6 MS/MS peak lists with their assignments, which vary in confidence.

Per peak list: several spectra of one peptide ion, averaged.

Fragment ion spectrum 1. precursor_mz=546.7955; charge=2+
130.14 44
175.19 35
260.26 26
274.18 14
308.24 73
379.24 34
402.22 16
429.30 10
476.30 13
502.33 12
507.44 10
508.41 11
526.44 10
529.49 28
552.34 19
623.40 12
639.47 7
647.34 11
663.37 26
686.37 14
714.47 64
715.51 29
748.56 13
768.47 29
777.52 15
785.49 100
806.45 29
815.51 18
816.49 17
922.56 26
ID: AVHAYGSFLK 99%
Modified residues: none | Molecular formula: C52H77N13O13
Peak annotations: 130.14 [y(1)-17] | 260.26 [y(2)] | 308.24 [b(3)] | 379.24 [b(4)] | 476.30 [y(4)-18] | 502.33 [y(9)-18(2+)] | 686.37 [b(7)] | 714.47 [y(6)] | 715.51 [y(6)+i] | 768.47 [y(7)-17] | 785.49 [y(7)] | 815.51 [b(8)-18] | 922.56 [y(8)]

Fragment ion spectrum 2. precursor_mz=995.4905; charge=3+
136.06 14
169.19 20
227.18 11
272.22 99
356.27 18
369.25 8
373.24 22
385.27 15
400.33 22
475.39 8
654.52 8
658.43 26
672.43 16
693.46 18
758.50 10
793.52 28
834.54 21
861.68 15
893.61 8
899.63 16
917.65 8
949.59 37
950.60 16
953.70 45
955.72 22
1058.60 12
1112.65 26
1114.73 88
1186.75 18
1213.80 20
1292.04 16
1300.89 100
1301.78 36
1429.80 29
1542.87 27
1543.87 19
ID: AAELPQFSPDIC(+57.02)IIESTYGVQQHQPR 90%
Modified residues: carbamidomethylation on C12 | Molecular formula: C131H202N36O42S
Peak annotations: 136.06 [imm. Y] | 272.22 [y(2) or b(3)] | 385.27 [b(4)] | 400.33 [y(3)] | 475.39 [y(8)(2+)] | 793.52 [y(6)] | 949.59 [y(8)] | 950.60 [y(8)+i] | 1112.65 [y(9)] | 1114.73 [y(19)(2+)] | 1213.80 [y(10)] | 1300.89 [y(22)(2+)] | 1429.80 [y(12)] | 1542.87 [y(13)] | 1543.87 [y(13)+i]

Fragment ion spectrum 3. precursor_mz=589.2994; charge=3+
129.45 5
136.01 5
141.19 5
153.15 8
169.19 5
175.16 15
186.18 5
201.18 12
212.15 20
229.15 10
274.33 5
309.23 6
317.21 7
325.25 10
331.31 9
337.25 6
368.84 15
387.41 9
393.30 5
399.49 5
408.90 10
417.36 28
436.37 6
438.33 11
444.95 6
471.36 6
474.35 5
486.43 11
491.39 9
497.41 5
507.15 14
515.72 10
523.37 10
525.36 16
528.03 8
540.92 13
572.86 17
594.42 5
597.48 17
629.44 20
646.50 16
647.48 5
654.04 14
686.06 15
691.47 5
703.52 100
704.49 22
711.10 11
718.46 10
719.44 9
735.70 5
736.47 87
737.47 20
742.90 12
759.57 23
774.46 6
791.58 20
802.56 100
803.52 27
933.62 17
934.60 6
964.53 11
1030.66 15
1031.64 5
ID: AAGHTSPNPMVGC(+57.02)VIVR 99%
Modified residues: carbamidomethylation on C13 | Molecular formula: C74H124N24O22S2 | Protein match: Riboflavin biosynthesis protein PYRD, chloroplastic (PYRD, B6TRH4)
Peak annotations: 169.19 [b(4)(2+)] | 175.16 [y(1)] | 274.33 [y(2)] | 309.23 [a(4)] | 337.25 [b(4)] | 368.84 [b(8)(2+)] | 387.41 [y(3)] | 417.36 [b(9)(2+)] | 438.33 [b(5)] | 486.43 [y(4)] | 497.41 [a(6)] | 523.37 [b(11)-18(2+) or y(14)(3+)] | 525.36 [b(6)] | 572.86 [y(10)(2+)] | 594.42 [a(7)] | 629.44 [y(5)-17] | 646.50 [y(5)] | 647.48 [y(5)+i] | 703.52 [y(6)] | 704.49 [y(6)+i] | 718.46 [b(8)-18] | 736.47 [b(8)] | 737.47 [b(8)+i] | 802.56 [y(7)] | 803.52 [y(7)+i] | 933.62 [y(8)] | 934.60 [y(8)+i] | 964.53 [b(10)] | 1030.66 [y(9)] | 1031.64 [y(9)+i]

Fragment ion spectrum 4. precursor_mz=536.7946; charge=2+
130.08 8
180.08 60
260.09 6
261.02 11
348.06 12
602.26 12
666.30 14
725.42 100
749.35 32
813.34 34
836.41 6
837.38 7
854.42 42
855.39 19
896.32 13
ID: AM(+15.99)EPVLLAGR 60%
Peak annotations: 348.06 [b(3)] | 725.42 [y(7)] | 836.41 [y(8)-18] | 837.38 [y(8)-17] | 854.42 [y(8)] | 855.39 [y(8)+i]

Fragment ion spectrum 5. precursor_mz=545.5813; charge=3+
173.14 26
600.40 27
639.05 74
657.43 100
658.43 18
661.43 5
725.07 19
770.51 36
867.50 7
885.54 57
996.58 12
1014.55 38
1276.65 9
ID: DATADFEDIGHSASAK 90%
Modified residues: none | Molecular formula: C68H103N19O28
Peak annotations: 600.40 [y(6)] | 639.05 [y(12)(2+)] | 657.43 [y(7)] | 658.43 [y(7)+i] | 725.07 [y(14)(2+)] | 770.51 [y(8)] | 867.50 [y(9)-18] | 885.54 [y(9)] | 996.58 [y(10)-18] | 1014.55 [y(10)] | 1276.65 [y(12)]

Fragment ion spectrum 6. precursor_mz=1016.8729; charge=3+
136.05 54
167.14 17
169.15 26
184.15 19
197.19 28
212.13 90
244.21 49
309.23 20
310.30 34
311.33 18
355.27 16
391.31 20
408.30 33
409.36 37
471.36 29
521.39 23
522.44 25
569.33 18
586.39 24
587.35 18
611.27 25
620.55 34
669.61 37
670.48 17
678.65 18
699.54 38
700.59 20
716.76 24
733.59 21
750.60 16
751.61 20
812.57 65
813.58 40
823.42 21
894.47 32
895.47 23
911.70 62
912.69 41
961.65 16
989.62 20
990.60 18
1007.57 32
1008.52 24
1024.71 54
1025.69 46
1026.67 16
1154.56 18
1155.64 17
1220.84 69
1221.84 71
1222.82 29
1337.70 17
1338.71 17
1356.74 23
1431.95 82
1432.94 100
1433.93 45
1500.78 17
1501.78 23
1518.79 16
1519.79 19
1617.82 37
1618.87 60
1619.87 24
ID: ENDLDVHALFNSYVPNPVLVIIDVQPK 99%
Modified residues: none | Molecular formula: C140H218N34O42
Peak annotations: 136.05 [imm. Y] | 244.21 [y(2) or b(2)] | 355.27 [y(3)-17] | 471.36 [y(4)] | 569.33 [b(5)-18 or y(5)-17] | 586.39 [y(5)] | 678.65 [b(12)(2+)] | 699.54 [y(6)] | 700.59 [y(6)+i] | 716.76 [y(13)(2+)] | 812.57 [y(7)] | 813.58 [y(7)+i] | 823.42 [b(7)] | 894.47 [b(8)] | 895.47 [b(8)+i] | 911.70 [y(8)] | 912.69 [y(8)+i] | 989.62 [b(9)-18] | 1007.57 [b(9)] | 1008.52 [b(9)+i] | 1024.71 [y(9)] | 1154.56 [b(10)] | 1220.84 [y(11)] | 1337.70 [b(12)-18] | 1431.95 [y(13)] | 1500.78 [b(13)-18] | 1501.78 [b(13)-17] | 1518.79 [b(13)] | 1519.79 [b(13)+i] | 1617.82 [b(14)]

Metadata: The sample is from Zea mays. Fragment ions were generated by HCD. MS2 resolution: low (0.5 m/z tolerance).